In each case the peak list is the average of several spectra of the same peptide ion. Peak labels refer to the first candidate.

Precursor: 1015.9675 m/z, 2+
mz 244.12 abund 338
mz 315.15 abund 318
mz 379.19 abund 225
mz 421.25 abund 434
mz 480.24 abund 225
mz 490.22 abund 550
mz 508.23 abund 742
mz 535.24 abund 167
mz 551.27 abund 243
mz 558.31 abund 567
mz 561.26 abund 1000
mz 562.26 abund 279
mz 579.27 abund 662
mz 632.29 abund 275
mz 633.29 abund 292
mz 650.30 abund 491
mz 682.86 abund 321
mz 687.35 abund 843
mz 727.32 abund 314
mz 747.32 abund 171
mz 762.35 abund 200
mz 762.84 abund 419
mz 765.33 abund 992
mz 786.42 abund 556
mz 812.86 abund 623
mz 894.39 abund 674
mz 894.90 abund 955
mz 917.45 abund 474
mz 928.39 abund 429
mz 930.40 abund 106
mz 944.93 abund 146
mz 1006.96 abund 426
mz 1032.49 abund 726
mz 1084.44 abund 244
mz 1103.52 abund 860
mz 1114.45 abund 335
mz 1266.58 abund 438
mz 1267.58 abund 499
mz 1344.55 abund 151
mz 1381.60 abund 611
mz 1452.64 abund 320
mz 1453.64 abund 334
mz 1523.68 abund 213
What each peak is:
421.25 → y3
558.31 → y4
687.35 → y5
786.42 → y6
917.45 → y7
1032.49 → y8
1103.52 → y9
1266.58 → y10
1381.60 → y11
1452.64 → y12
1523.68 → y13
812.86 → y14 2+
894.39 → y15 2+
244.12 → b3
508.23 → b5
579.27 → b6
650.30 → b7
765.33 → b8
928.39 → b9
1114.45 → b11
1344.55 → b13
490.22 → b5-H2O
561.26 → b6-H2O
632.29 → b7-H2O
747.32 → b8-H2O
480.24 → a5
1006.96 → p-H2O 2+
562.26 → b6-H2O isotope
894.90 → y15 2+ isotope
1267.58 → y10 isotope
1453.64 → y12 isotope
Call: SGVYTAADYADMVEHFVR - 0.99
Residues whose order the peaks leave open: S1-V3, F16-R18

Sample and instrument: Sample source (organism): Zea mays. Ion dissociation was performed by CID.